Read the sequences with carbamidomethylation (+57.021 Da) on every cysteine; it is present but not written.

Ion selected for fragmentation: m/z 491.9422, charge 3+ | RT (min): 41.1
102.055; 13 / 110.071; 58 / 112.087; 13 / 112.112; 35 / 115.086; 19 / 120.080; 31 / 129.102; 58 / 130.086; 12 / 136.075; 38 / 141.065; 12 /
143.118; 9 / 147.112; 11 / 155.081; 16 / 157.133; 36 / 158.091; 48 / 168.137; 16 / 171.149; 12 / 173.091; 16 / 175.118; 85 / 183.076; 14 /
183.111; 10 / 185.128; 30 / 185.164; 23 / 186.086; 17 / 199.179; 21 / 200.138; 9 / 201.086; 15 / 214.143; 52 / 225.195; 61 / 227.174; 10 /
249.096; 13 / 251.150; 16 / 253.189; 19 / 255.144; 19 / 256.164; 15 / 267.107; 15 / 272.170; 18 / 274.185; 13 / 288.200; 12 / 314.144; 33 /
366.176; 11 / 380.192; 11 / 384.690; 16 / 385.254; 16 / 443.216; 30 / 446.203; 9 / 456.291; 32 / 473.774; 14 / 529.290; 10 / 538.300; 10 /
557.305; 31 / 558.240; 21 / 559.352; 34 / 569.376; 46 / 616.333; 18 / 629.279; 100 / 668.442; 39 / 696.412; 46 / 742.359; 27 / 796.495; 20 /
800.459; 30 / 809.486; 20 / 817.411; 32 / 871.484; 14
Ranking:
1) EAVVEHLHGTILR (0.99)
Mods: none
Elemental formula: C65H108N20O19
Theoretical neutral mass: 1472.8100 Da
Precursor error: -3.5 ppm
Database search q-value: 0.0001
From protein: Putative Histidine kinase family (NITMOv2_2701, A0A0K2GER9)
Residues: 643-655
Species: Nitrospira moscoviensis
Measured neutral mass: 1472.805 Da
Stretches of unproven order: E1-A2, G9-I11
Peak assignments:
102.055; 13 a1 / 110.071; 58 immonium H / 112.087; 13 immonium R-17 / 112.112; 35 ? / 115.086; 19 ? / 120.080; 31 ? / 129.102; 58 ? / 130.086; 12 ? / 136.075; 38 ? / 141.065; 12 ? /
143.118; 9 ? / 147.112; 11 ? / 155.081; 16 ? / 157.133; 36 ? / 158.091; 48 y1-17 / 168.137; 16 ? / 171.149; 12 ? / 173.091; 16 a2 / 175.118; 85 y1 / 183.076; 14 b2-18 /
183.111; 10 ? / 185.128; 30 ? / 185.164; 23 ? / 186.086; 17 ? / 199.179; 21 ? / 200.138; 9 ? / 201.086; 15 b2 / 214.143; 52 ? / 225.195; 61 ? / 227.174; 10 ? /
249.096; 13 ? / 251.150; 16 ? / 253.189; 19 ? / 255.144; 19 ? / 256.164; 15 ? / 267.107; 15 ? / 272.170; 18 ? / 274.185; 13 ? / 288.200; 12 y2 / 314.144; 33 ? /
366.176; 11 internal VEH / 380.192; 11 internal EHL / 384.690; 16 ? / 385.254; 16 ? / 443.216; 30 ? / 446.203; 9 ? / 456.291; 32 ? / 473.774; 14 y8^2 / 529.290; 10 y9-18^2 / 538.300; 10 y9^2 /
557.305; 31 ? / 558.240; 21 ? / 559.352; 34 y5 / 569.376; 46 ? / 616.333; 18 ? / 629.279; 100 ? / 668.442; 39 ? / 696.412; 46 y6 / 742.359; 27 ? / 796.495; 20 ? /
800.459; 30 ? / 809.486; 20 y7 / 817.411; 32 ? / 871.484; 14 ?
Likely also present: NAQVLALPR [z=2] - 186.086: b2, 272.170: y2, 314.144: b3, 385.254: y3, 456.291: y4, 569.376: y5, 668.442: y6, 796.495: y7

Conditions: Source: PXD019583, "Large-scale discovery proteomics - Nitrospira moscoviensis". Source organism: Nitrospira moscoviensis. The sample: run type: fraction series; strain: M-1; genome: NZ_CP011801.1; material: cells; medium: NOB mineral salts medium with nitrite; setting: membrane bioreactor, steady state; extract: soluble protein fraction, high pH reversed-phase fractionated; fraction: high pH fraction 4. The protein sample was treated with trypsin for digestion. For these measurements the instrument was Q Exactive.